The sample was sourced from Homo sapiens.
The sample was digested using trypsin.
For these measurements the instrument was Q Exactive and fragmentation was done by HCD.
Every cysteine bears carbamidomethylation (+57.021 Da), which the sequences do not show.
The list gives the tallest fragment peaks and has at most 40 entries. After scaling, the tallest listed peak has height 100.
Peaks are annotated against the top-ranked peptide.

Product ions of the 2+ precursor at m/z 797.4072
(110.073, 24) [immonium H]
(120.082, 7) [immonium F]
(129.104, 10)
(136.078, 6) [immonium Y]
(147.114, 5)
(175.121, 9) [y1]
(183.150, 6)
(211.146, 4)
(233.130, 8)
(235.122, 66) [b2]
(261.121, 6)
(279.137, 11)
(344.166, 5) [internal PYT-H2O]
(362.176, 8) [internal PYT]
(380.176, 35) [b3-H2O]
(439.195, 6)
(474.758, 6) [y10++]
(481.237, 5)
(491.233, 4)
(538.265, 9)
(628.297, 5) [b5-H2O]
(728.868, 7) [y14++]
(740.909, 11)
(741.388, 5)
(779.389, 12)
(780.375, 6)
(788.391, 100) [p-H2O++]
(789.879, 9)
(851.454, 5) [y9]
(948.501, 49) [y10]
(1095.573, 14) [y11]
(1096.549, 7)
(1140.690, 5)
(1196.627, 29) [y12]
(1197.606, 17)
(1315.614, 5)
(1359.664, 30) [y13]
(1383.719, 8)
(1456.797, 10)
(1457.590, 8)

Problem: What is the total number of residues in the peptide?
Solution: 15 amino acid residues.

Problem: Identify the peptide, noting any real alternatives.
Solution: HPYTFPGGSGTVFAR
Estimated probability: 99%
Other contenders: none close

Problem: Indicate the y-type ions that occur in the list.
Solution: y1, y9, y10, y11, y12, y13 and y14.

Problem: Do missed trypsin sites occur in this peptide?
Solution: The peptide contains none.

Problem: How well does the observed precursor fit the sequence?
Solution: Computed m/z 797.3941, giving +16.5 ppm error.

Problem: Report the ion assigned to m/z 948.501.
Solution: mz=948.501; ion=y10; description=the last 10 residues (PGGSGTVFAR), charge 1+